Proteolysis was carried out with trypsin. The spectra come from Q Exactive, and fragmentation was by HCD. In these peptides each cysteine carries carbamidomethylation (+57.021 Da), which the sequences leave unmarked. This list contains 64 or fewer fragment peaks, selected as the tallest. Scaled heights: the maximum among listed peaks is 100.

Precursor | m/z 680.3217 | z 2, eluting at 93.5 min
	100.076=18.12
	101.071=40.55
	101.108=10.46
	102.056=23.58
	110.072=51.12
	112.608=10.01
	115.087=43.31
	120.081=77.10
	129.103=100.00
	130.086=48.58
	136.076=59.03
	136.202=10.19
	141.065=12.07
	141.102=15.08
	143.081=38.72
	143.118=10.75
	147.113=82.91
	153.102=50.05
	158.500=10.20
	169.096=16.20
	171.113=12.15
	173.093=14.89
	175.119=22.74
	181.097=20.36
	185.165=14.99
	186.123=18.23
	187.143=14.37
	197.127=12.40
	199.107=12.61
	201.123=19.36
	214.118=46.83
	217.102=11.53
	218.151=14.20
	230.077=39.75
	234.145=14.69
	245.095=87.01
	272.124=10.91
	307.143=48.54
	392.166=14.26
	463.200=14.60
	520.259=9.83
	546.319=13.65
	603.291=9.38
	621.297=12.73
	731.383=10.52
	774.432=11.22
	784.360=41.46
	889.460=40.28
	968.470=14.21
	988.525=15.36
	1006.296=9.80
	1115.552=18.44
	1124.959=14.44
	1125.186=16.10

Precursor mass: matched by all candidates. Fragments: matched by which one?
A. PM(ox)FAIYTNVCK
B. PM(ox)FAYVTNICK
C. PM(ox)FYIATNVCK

Result: A, PM(ox)FAIYTNVCK. A count of matched b and y ions gives 10 for A, 7 for B and 8 for C.

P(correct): 0.90
Fragment matches:
- y1, 147.11
- y2, 307.14
- y4, 520.26
- y5, 621.30
- y6, 784.36
- y8, 968.47
- y9, 1115.55
- b2, 245.10
- b3, 392.17
- b4, 463.20
- y1-H2O, 129.10
- y1-NH3, 130.09
- y5-H2O, 603.29
- b2-CH4SO, 181.10
- a2, 217.10
- K immonium, 101.11
- F immonium, 120.08
- Y immonium, 136.08